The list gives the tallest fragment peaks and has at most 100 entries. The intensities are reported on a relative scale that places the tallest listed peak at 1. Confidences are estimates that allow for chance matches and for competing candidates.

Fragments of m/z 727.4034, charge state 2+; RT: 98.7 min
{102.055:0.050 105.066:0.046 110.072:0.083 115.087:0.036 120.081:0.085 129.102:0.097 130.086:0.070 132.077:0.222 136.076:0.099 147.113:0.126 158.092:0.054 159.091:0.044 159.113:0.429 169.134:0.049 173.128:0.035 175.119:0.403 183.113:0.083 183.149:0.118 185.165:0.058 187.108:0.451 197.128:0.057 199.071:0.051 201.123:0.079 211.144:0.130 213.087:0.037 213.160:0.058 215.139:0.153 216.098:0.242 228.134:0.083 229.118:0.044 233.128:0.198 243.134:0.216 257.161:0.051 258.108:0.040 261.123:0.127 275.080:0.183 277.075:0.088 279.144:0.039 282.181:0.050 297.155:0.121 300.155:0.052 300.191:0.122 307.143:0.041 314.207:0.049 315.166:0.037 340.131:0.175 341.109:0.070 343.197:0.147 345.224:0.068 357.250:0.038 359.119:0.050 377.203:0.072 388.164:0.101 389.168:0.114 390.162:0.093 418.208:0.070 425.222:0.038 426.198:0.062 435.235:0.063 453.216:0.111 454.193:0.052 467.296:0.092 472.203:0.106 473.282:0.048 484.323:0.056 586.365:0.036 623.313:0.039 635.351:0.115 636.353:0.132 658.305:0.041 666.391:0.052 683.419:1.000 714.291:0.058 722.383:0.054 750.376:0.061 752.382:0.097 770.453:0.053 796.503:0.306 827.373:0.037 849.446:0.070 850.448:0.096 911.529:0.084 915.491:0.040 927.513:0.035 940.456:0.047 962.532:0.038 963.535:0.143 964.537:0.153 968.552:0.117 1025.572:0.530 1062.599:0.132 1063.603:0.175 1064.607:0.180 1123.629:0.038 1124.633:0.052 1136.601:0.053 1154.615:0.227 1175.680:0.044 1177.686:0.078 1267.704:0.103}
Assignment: SVLEGGDIPLQGLR, 0.99
Modified residues: none; Chemical formula: C63H108N18O21; Calculated monoisotopic mass: 1452.7936 Da; Mass error: -1.0 ppm; Matched intensity: 39%; Stretches of unproven order: S1-V2, G12-L13
Labelled peaks: 683.42 -> y6, 1025.57 -> y10, 187.11 -> b2, 159.11 -> a2, 175.12 -> y1, 796.50 -> y7, 1154.62 -> y11, 300.19 -> b3, 968.55 -> y9, 1267.70 -> y12, 911.53 -> y8, 345.22 -> y3, 158.09 -> y1-17, 1136.60 -> y11-18, 300.16 -> int. LEG, 666.39 -> y6-17, 282.18 -> b3-18, 359.12 -> int. EGGD, 102.06 -> Imm-E, 473.28 -> y4, 658.31 -> b7, 586.37 -> y5

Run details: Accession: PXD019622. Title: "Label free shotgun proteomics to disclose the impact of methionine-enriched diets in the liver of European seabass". Organism of origin: Dicentrarchus labrax. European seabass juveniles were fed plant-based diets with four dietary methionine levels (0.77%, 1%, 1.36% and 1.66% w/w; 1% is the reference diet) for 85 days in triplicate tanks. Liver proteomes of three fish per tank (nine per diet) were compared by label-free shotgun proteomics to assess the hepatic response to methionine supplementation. The sample: material: liver; time: 85 days of feeding. The digestion used trypsin. Recorded on Q Exactive.